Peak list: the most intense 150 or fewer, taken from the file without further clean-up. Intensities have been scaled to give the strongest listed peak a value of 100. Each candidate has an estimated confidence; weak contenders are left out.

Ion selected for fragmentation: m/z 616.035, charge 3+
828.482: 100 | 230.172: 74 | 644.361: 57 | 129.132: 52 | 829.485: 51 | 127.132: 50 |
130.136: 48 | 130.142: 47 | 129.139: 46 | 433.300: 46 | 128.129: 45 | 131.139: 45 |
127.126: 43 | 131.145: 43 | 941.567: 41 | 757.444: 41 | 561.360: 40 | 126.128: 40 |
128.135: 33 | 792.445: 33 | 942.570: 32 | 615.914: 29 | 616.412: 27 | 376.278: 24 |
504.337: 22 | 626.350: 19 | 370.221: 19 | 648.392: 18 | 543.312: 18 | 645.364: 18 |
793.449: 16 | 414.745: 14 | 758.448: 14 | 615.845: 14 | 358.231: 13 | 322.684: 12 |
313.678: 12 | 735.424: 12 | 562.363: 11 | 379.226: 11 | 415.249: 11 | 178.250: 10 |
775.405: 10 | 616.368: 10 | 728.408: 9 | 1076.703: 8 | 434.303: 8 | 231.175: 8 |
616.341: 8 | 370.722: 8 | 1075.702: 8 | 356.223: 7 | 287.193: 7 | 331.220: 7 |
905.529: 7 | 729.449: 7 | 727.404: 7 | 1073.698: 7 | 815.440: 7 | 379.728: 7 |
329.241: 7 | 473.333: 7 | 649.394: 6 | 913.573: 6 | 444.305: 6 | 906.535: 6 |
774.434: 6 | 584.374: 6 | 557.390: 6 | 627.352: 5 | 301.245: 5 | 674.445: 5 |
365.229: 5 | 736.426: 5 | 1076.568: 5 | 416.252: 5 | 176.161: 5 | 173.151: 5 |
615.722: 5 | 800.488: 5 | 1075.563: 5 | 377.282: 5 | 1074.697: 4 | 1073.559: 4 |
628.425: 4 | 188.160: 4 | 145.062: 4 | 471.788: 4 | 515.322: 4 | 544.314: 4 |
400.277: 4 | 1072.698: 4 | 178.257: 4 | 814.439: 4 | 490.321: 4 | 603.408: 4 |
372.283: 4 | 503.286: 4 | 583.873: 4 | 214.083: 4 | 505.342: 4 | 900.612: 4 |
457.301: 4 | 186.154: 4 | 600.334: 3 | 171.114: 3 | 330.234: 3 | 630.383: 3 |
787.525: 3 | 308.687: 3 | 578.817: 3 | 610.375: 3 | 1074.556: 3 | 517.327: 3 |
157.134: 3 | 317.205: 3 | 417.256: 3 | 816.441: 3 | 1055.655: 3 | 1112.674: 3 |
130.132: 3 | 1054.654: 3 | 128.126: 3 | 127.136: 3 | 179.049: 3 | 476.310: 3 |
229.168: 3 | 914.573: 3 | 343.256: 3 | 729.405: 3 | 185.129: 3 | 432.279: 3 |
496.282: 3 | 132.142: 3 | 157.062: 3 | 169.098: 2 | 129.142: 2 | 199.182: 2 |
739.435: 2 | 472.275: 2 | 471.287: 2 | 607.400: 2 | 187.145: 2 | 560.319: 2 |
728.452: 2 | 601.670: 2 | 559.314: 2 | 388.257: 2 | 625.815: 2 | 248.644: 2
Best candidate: (+229.16)-QGQTIALLGSSGAGK(+229.16) - 99%
Modified residues: a TMT 6/10/11-plex tag on the N-terminus and a TMT 6/10/11-plex tag on K15 | Molecular formula: C74[13C]8H142N20[15N]2O25 | Calculated monoisotopic mass: 1845.0726 Da | Intensity explained: 73% | Backbone bonds with an ion: 13 of 14 | Precursor neutral mass: 1845.083 Da | Residues whose order the peaks leave open: G2-Q3
Annotation: 376.278 y1 +K(+229.16), 433.300 y2 +G, 504.337 y3 +A, 561.360 y4 +G, 648.392 y5 +S, 735.424 y6 +S, 792.445 y7 +G, 905.529 y8 +L, 358.231 b1 +(+229.16)-Q, 543.312 b3 +GQ, 644.361 b4 +T, 757.444 b5 +I, 828.482 b6 +A, 941.567 b7 +L, 1054.654 b8 +L, 630.383 y5-H2O, 774.434 y7-H2O, 626.350 b4-H2O, 739.435 b5-H2O, 330.234 a1, 515.322 a3, 616.368 a4, 729.449 a5, 800.488 a6, 913.573 a7, 145.062 GS internal, 157.134 IA-CO internal, 171.114 LG internal, 185.129 IA internal, 230.172 cleaved tag, 126.128 tag reporter, 127.126 tag reporter, 127.132 tag reporter, 127.136 tag reporter, 128.126 tag reporter, 128.129 tag reporter, 128.135 tag reporter, 129.132 tag reporter, 129.139 tag reporter, 129.142 tag reporter, 130.132 tag reporter, 130.136 tag reporter, 130.142 tag reporter, 131.139 tag reporter, 131.145 tag reporter, 132.142 tag reporter isotope, 231.175 cleaved tag isotope, 377.282 y1 isotope, 434.303 y2 isotope, 505.342 y3 isotope, 544.314 b3 isotope, 562.363 y4 isotope, 627.352 b4-H2O isotope, 645.364 b4 isotope, 649.394 y5 isotope, 736.426 y6 isotope, 758.448 b5 isotope, 793.449 y7 isotope, 829.485 b6 isotope, 906.535 y8 isotope, 914.573 a7 isotope, 942.570 b7 isotope, 1055.655 b8 isotope

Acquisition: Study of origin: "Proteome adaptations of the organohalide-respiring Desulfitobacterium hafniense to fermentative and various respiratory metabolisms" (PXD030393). The sample analysed here came from Desulfitobacterium hafniense DCB-2. The sample: strain: DCB-2; material: cells; extract: OFF-Gel peptide fraction; fraction: 12. Protein cleavage by trypsin. Fragment spectra were generated by HCD and measured on Orbitrap Fusion Lumos.